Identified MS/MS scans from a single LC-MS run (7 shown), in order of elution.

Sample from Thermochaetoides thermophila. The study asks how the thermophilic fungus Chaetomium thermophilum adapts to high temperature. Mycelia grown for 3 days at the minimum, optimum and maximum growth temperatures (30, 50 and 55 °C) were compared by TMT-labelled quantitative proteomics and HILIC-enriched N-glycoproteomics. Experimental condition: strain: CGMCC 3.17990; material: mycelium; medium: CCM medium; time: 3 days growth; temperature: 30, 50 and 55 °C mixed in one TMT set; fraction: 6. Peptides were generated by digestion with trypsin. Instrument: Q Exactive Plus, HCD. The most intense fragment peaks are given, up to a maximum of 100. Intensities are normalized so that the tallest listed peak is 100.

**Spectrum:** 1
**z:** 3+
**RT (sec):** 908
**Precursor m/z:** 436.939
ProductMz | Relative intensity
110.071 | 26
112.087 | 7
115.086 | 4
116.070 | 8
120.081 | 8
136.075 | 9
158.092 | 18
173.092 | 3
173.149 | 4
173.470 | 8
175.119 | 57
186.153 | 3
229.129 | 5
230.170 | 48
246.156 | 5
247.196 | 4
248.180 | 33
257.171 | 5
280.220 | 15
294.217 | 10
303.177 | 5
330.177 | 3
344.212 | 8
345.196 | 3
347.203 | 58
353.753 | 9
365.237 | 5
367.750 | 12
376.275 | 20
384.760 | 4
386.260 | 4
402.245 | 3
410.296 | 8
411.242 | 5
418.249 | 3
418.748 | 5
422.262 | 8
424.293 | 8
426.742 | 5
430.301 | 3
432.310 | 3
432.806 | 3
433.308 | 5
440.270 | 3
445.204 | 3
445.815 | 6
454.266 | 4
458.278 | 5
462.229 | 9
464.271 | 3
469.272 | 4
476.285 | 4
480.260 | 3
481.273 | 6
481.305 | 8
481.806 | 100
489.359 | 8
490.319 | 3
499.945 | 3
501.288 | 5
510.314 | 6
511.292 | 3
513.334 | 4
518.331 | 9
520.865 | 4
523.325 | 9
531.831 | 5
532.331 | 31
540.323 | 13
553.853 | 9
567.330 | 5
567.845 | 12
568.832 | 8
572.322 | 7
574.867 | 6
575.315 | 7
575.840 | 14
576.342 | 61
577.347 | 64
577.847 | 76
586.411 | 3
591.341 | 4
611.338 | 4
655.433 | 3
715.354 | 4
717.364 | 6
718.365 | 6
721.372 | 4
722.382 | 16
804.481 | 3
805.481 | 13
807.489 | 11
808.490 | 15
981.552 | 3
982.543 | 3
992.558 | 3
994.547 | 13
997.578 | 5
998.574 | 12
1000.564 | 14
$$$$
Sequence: (+229.16)-K(+229.16)FLDTAR (confidence 99%)
Molecular formula: C54[13C]8H103N13[15N]2O15
Theoretical neutral mass: 1307.7967 Da
Matched intensity: 37%
From protein: Uncharacterized protein (CTHT_0018780, G0S2X0)
Residues: 282-288
Organism: Chaetomium thermophilum
Peak annotations: 112.09 imm. R-NH3; 120.08 imm. F; 158.09 y(1)-NH3; 175.12 y(1); 229.13 y(2)-NH3; 230.17 tag ion; 246.16 y(2); 294.22 b(1)^2+; 330.18 y(3)-NH3; 347.20 y(3); 367.75 b(2)^2+; 424.29 b(3)^2+; 445.20 y(4)-NH3; 462.23 y(4); 481.81 b(4)^2+; 523.33 b(5)-H2O^2+; 532.33 b(5)^2+; 567.85 b(6)^2+; 575.32 y(5); 722.38 y(6)

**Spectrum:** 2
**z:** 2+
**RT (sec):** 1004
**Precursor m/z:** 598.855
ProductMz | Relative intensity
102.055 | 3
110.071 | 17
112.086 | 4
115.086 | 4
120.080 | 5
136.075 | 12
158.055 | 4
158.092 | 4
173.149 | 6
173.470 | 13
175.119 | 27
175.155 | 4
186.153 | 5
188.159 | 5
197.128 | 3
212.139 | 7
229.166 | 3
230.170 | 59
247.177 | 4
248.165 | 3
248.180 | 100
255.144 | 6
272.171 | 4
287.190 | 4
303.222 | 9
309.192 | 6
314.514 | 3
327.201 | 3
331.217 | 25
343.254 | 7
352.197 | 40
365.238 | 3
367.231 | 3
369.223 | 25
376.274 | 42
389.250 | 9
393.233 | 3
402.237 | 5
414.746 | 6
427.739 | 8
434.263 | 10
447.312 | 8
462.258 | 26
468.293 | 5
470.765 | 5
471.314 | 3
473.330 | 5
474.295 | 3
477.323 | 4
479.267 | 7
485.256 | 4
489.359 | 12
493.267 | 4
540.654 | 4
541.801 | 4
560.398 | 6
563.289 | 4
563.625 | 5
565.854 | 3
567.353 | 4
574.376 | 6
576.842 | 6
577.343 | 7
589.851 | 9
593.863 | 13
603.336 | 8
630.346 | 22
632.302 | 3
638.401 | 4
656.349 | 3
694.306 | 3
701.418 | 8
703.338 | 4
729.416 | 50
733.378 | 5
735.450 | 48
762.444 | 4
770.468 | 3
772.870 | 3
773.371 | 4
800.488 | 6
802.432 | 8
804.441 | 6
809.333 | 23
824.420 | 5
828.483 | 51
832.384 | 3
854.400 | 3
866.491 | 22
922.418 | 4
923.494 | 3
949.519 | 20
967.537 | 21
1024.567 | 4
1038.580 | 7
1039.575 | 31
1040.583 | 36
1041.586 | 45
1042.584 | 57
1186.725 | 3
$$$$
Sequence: (+229.16)-TMPAVVPPR (confidence 99%)
Molecular formula: C51[13C]4H94N13[15N]O13S
Theoretical neutral mass: 1195.6950 Da
Matched intensity: 39%
From protein: non-specific serine/threonine protein kinase (CTHT_0073340, G0SHT9)
Residues: 33-41
Organism: Chaetomium thermophilum
Peak annotations: 112.09 imm. R-NH3; 158.09 y(1)-NH3; 175.12 y(1); 230.17 tag ion; 255.14 y(2)-NH3; 272.17 y(2); 303.22 a(1); 331.22 b(1); 352.20 y(3)-NH3; 367.23 internal PAVV; 369.22 y(3); 434.26 a(2); 462.26 b(2); 468.29 y(4); 589.85 precursor-H2O^2+; 630.35 b(4); 638.40 y(6); 701.42 a(5); 729.42 b(5); 735.45 y(7); 800.49 a(6); 828.48 b(6); 866.49 y(8)

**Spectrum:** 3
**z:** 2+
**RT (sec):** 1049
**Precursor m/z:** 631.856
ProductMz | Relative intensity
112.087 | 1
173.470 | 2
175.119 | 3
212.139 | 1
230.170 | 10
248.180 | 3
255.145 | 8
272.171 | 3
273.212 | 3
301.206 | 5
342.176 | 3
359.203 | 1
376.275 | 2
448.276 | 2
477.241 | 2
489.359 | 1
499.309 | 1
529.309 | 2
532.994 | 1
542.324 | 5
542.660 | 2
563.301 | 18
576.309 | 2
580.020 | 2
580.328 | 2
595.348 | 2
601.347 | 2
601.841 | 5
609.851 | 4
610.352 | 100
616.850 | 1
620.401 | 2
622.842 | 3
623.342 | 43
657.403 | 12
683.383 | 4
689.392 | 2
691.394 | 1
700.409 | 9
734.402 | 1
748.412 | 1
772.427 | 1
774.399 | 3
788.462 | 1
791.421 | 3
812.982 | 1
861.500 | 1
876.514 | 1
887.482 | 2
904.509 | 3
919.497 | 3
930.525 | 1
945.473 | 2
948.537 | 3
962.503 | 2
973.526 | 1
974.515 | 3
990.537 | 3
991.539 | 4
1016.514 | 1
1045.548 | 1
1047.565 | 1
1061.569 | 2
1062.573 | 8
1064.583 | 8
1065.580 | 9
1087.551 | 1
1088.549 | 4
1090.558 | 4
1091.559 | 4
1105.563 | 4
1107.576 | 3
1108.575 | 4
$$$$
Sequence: (+229.16)-EIERFSPR (confidence 98%)
Molecular formula: C53[13C]4H92N15[15N]O16
Theoretical neutral mass: 1261.6982 Da
Matched intensity: 24%
From protein: CNH domain-containing protein (CTHT_0004950, G0RY05)
Residues: 102-109
Organism: Chaetomium thermophilum
Peak annotations: 112.09 imm. R-NH3; 175.12 y(1); 230.17 tag ion; 255.15 y(2)-NH3; 272.17 y(2); 342.18 y(3)-NH3; 359.20 y(3); 623.34 precursor-NH3^2+; 791.42 y(6); 876.51 a(5); 887.48 b(5)-NH3; 904.51 b(5); 973.53 b(6)-H2O; 974.52 b(6)-NH3; 991.54 b(6)

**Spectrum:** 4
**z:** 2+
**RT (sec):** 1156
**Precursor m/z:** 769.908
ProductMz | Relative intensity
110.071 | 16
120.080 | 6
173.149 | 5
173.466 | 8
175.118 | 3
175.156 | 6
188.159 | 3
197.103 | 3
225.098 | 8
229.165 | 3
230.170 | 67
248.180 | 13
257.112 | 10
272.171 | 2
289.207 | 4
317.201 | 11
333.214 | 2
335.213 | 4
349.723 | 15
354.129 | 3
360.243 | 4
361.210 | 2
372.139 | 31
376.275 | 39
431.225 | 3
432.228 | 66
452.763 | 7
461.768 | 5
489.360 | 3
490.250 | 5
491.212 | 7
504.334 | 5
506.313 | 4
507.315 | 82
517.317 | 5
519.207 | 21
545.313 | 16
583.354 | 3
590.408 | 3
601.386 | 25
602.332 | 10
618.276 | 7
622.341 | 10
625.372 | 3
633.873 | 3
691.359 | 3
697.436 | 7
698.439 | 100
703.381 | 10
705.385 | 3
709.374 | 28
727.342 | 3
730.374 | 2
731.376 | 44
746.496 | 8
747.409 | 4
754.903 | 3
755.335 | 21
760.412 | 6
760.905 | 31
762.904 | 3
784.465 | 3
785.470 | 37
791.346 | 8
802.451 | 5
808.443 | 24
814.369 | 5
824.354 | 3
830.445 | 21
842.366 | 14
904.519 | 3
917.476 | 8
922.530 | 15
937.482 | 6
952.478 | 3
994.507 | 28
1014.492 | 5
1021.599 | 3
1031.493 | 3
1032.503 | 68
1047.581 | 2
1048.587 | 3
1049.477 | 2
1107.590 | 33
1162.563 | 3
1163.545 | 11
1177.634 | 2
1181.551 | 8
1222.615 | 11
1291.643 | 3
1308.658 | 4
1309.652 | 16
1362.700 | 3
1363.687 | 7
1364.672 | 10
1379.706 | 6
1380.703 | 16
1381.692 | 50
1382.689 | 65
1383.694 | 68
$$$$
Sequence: (+229.16)-SDLGEVSDMK(+229.16) (confidence 99%)
Molecular formula: C59[13C]8H113N13[15N]2O23S
Theoretical neutral mass: 1537.8064 Da
Matched intensity: 45%
From protein: Uncharacterized protein (CTHT_0043130, G0SAQ6)
Residues: 877-886
Organism: Chaetomium thermophilum
Peak annotations: 230.17 tag ion; 289.21 a(1); 317.20 b(1); 376.28 y(1); 432.23 b(2); 507.32 y(2); 517.32 a(3); 545.31 b(3); 602.33 b(4); 622.34 y(3); 691.36 y(4)-H2O; 703.38 a(5); 709.37 y(4); 731.38 b(5); 760.91 precursor-H2O^2+; 802.45 a(6); 808.44 y(5); 830.45 b(6); 917.48 b(7); 937.48 y(6); 994.51 y(7); 1014.49 b(8)-H2O; 1032.50 b(8); 1107.59 y(8); 1163.55 b(9); 1222.62 y(9)

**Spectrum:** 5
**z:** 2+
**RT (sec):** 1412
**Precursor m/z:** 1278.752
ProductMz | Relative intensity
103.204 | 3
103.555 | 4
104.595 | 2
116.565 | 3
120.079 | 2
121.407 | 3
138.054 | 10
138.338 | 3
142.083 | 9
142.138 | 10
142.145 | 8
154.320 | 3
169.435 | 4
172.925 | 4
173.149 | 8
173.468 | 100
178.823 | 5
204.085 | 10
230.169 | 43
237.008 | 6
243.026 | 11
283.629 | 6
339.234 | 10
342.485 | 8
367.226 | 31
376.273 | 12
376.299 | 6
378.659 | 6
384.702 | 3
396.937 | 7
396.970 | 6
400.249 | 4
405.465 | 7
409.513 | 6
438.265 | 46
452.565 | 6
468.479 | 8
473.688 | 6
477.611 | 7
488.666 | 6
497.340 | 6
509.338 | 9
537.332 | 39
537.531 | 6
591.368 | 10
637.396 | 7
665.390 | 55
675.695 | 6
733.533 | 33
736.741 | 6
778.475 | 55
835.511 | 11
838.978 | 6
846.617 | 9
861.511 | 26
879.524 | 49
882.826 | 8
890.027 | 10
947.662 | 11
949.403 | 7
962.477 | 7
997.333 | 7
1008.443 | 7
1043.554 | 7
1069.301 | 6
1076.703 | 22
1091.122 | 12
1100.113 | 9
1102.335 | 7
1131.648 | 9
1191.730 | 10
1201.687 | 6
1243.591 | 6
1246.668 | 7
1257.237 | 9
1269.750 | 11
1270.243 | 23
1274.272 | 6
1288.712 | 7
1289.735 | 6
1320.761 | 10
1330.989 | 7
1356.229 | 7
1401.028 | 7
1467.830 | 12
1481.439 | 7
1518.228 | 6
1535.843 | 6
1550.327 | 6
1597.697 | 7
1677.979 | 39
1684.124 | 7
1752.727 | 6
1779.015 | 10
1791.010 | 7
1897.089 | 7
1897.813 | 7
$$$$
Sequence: (+229.16)-HAVQLTPLFEDETIK(+229.16)K(+229.16) (confidence 99%)
Molecular formula: C109[13C]12H197N24[15N]3O32
Theoretical neutral mass: 2555.4932 Da
Matched intensity: 52%
From protein: NAD(P)H-dependent D-xylose reductase-like protein (CTHT_0056950, G0SCE7)
Residues: 232-247
Organism: Chaetomium thermophilum
Peak annotations: 120.08 imm. F; 230.17 tag ion; 339.23 a(1); 367.23 b(1); 376.27 y(1); 438.27 b(2); 509.34 a(3); 537.33 b(3); 637.40 a(4); 665.39 b(4); 733.53 y(2); 778.48 b(5); 846.62 y(3); 861.51 b(6)-H2O; 879.52 b(6); 890.03 y(11)^2+; 947.66 y(4); 1076.70 y(5); 1091.12 b(15)^2+; 1191.73 y(6); 1269.75 precursor-H2O^2+; 1270.24 precursor-NH3^2+; 1320.76 y(7); 1467.83 y(8); 1677.98 y(10); 1779.02 y(11)

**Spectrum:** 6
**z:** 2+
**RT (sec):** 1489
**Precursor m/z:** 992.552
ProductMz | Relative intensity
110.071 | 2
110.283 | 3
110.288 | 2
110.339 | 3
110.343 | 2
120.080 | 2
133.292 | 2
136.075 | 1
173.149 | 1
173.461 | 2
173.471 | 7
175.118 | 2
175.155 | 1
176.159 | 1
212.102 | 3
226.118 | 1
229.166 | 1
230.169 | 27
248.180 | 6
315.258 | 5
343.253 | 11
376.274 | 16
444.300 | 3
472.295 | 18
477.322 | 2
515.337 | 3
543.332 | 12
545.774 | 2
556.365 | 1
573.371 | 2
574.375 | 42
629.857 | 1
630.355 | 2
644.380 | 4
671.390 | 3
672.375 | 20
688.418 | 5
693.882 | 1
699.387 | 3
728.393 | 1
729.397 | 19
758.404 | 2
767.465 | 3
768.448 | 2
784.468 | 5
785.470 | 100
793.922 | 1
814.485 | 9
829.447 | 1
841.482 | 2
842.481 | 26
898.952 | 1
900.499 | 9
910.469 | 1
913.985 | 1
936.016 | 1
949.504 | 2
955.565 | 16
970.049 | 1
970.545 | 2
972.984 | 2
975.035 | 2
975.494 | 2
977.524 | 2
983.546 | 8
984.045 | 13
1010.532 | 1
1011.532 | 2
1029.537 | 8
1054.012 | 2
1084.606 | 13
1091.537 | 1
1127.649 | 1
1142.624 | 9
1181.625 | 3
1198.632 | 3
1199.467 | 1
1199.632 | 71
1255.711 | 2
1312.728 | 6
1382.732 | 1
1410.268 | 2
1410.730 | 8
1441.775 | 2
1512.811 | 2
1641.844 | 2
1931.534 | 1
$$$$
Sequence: (+229.16)-LEAEGILEDPNPTK(+229.16) (confidence 99%)
Molecular formula: C82[13C]8H148N18[15N]2O29
Theoretical neutral mass: 1983.0930 Da
Matched intensity: 85%
From protein: DNA replication ATP-dependent helicase/nuclease DNA2 (CTHT_0042860, G0SAN0)
Residues: 1833-1846
Organism: Chaetomium thermophilum
Peak annotations: 212.10 internal PN; 230.17 tag ion; 315.26 a(1); 343.25 b(1); 376.27 y(1); 444.30 a(2); 472.30 b(2); 477.32 y(2); 515.34 a(3); 543.33 b(3); 556.37 y(3)-H2O; 574.38 y(3); 644.38 a(4); 671.39 y(4)-NH3; 672.38 b(4); 688.42 y(4); 729.40 b(5); 767.47 y(5)-H2O; 768.45 y(5)-NH3; 785.47 y(5); 814.49 a(6); 842.48 b(6); 900.50 y(6); 955.57 b(7); 983.55 precursor-H2O^2+; 984.05 precursor-NH3^2+; 1011.53 y(7)-H2O; 1029.54 y(7); 1084.61 b(8); 1142.62 y(8); 1181.63 b(9)-H2O; 1199.63 b(9); 1255.71 y(9); 1312.73 y(10); 1382.73 a(11); 1410.73 b(11); 1441.78 y(11); 1512.81 y(12); 1641.84 y(13)

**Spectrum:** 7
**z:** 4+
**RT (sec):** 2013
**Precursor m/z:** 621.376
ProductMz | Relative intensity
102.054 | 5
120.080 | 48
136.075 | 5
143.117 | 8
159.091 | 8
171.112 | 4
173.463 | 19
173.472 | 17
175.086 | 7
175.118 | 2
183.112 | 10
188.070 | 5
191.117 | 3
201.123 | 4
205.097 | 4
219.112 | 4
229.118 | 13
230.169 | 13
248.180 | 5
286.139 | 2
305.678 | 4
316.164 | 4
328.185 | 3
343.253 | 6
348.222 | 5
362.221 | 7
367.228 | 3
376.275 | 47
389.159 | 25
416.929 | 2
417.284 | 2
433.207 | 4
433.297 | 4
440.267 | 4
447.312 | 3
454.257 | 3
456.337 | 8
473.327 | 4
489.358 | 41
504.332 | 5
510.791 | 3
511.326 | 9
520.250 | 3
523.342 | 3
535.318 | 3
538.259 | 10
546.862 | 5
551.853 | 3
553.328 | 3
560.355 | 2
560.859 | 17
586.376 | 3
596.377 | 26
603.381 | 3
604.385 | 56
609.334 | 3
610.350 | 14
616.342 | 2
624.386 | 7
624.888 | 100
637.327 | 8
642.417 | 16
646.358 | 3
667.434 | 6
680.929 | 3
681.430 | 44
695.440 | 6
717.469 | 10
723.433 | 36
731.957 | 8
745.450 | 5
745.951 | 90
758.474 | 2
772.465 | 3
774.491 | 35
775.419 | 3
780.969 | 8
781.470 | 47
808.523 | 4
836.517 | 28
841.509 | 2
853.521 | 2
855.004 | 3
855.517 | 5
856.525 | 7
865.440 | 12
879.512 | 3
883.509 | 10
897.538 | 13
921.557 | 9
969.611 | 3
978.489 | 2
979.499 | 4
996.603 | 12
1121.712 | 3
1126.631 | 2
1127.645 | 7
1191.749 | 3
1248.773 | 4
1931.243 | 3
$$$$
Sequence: (+229.16)-K(+229.16)FVTSVAGLEAFGLDLK(+229.16) (confidence 99%)
Molecular formula: C108[13C]12H195N22[15N]3O30
Theoretical neutral mass: 2481.4815 Da
Matched intensity: 61%
From protein: Translation machinery-associated protein 22 (CTHT_0003250, G0RZK2)
Residues: 104-120
Organism: Chaetomium thermophilum
Peak annotations: 102.05 imm. E; 120.08 imm. F; 143.12 internal VA-CO; 171.11 internal VA; 183.11 internal VT-H2O; 191.12 internal AF-CO; 201.12 internal VT; 205.10 internal FG; 219.11 internal AF; 229.12 internal LD; 230.17 tag ion; 286.14 internal GLD; 376.28 y(1); 417.28 b(3)^2+; 433.21 internal FGLD; 489.36 y(2); 511.33 b(5)^2+; 551.85 b(6)-H2O^2+; 560.86 b(6)^2+; 586.38 y(3)-H2O; 596.38 b(7)^2+; 604.39 y(3); 624.89 b(8)^2+; 681.43 b(9)^2+; 717.47 y(4); 745.95 b(10)^2+; 772.47 b(11)-H2O^2+; 774.49 y(5); 781.47 b(11)^2+; 855.00 b(12)^2+; 883.51 b(13)^2+; 921.56 y(6); 1191.75 b(7); 1248.77 b(8)